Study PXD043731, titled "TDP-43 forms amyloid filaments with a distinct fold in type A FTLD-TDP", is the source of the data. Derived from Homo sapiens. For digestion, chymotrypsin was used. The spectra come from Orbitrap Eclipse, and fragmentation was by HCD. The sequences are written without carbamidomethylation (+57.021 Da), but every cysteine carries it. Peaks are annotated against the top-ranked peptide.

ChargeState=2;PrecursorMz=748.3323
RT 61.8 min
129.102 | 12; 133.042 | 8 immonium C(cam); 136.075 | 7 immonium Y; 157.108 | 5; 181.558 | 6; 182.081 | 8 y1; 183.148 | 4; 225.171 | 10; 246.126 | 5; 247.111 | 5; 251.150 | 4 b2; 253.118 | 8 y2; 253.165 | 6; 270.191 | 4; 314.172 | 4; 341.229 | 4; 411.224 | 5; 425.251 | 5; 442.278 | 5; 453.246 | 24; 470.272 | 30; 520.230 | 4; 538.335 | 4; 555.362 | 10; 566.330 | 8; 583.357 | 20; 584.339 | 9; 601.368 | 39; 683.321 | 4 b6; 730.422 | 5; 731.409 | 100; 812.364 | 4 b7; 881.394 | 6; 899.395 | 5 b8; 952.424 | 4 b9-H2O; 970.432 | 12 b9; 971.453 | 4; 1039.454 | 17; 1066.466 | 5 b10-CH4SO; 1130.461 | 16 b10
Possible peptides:
1. IHLM(ox)GDESACIAY (0.99)
Modifications: oxidation on M4
Chemical formula: C63H98N16O22S2
Bond coverage: 8 of 12
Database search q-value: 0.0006
Protein match: Calcium/calmodulin-dependent protein kinase type II subunit alpha (CAMK2A, Q9UQM7)
Location: 419-431
Peptide ends: one end was not made by the enzyme